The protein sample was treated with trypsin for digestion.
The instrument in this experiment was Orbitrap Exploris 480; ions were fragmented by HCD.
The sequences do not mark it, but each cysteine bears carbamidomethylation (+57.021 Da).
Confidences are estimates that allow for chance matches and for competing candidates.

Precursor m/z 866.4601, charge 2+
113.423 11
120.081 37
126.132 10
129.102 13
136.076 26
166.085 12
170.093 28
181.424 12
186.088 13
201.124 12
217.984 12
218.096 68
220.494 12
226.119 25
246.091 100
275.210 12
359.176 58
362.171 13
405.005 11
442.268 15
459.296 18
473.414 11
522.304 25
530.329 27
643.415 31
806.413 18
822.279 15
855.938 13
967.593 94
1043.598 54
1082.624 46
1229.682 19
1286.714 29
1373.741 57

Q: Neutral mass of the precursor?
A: Mass (neutral) 1730.906 Da, computed as (m/z − 1.00728) × 2.

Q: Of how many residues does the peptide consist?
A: A total of 16 residues.

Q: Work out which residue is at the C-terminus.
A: K = lysine.

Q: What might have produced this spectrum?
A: NMLSGFDPQVLAQALK
Conf.: 0.99

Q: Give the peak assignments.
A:
  246.091 b2
  967.593 y9
  218.096 a2
  359.176 b3
  1373.741 y13
  1082.624 y10
  120.081 immonium F
  643.415 y6
  1286.714 y12
  530.329 y5
  226.119 internal-PQ
  1229.682 y11
  459.296 y4
  442.268 y4-NH3
  129.102 y1-H2O
  201.124 internal-LS